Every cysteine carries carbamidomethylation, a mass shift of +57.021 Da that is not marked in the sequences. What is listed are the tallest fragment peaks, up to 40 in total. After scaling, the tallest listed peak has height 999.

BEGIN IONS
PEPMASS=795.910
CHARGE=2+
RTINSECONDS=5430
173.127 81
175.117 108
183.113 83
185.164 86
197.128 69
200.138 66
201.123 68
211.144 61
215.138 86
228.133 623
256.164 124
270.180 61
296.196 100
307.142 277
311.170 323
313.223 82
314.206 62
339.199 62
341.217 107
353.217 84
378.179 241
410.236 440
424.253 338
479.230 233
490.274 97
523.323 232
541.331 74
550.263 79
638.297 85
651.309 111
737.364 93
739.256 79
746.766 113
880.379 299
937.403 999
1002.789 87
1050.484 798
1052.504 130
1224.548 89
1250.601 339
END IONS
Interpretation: AGVITVIGGGDTATACK (99%)
Chemical formula: C66H115N19O24S; Calculated mass: 1589.8083 Da; Matched intensity: 73%; Bonds covered: 10 of 16; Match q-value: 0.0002; Measured neutral mass: 1589.805 Da
Fragment annotation:
937.403: y10
1050.484: y11
228.133: b3
1250.601: y13
424.253: b5-H2O
880.379: y9
307.142: y2
378.179: y3
479.230: y4
523.323: b6-H2O
651.309: y6
341.217: b4
296.196: VIT-H2O internal
215.138: IT internal
183.113: TV-H2O internal
313.223: a4
173.127: TV-CO internal
550.263: y5
541.331: b6
197.128: IT-H2O internal
201.123: TV internal
200.138: a3
314.206: VIT internal
270.180: GVI internal

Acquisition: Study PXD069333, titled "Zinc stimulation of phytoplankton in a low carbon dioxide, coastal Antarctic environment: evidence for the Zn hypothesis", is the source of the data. Sample conditions: organism: marine phytoplankton community (marine metagenome); material: seawater particulate biomass on GFF filter; setting: coastal Antarctic surface ocean, shipboard incubation. Proteins were subjected to digestion with trypsin. Which instrument? Orbitrap Fusion.